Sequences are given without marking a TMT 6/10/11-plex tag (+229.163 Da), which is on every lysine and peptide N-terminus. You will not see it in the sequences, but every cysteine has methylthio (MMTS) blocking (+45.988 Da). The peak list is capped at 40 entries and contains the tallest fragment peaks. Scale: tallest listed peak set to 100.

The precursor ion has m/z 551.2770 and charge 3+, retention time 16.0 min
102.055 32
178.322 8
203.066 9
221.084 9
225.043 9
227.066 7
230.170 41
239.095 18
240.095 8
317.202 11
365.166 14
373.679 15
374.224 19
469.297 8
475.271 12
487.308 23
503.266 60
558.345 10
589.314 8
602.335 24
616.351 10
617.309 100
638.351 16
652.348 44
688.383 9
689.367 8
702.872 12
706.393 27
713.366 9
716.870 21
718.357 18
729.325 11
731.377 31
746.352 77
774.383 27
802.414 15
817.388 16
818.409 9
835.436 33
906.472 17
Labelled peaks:
* 835.436 = y5
* 906.472 = y6 +A
* 317.202 = b1 +S
* 374.224 = b2 +G
* 503.266 = b3 +E
* 617.309 = b4 +N
* 746.352 = b5 +E
* 817.388 = b6 +A
* 203.066 = y2-H2O
* 689.367 = y4-H2O
* 818.409 = y5-NH3
* 729.325 = b5-NH3
* 475.271 = a3
* 589.314 = a4
* 718.357 = a5
* 469.297 = internal KE-H2O
* 487.308 = internal KE
* 602.335 = internal KED
* 102.055 = immonium E
* 230.170 = whole tag
Proposed peptide: SGENEAQKEDS [almost certain, 99%]
PTMs: only the fixed ones | Chemical formula: C61[13C]8H112N16[15N]2O28 | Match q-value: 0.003 | Protein: SH3 domain-binding glutamic acid-rich protein (Sh3bgr, Q9WUZ7) | Species: Mus musculus | Measured neutral mass: 1650.809 Da | Peptide ends: one end was not made by the enzyme | Stretches of unproven order: Q7-S11

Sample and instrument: Sampled organism(s): Mus musculus. Experimental condition: strain: C57BL/6J; material: quadriceps muscle; extract: TiO2 phosphopeptide enrichment (acetyl-lysine flow-through); sex: female; mixed groups: young, aged, aged + Corylin, pooled reference. Digestion of the proteins employed trypsin. The experiment used Orbitrap Fusion Lumos as its mass spectrometer.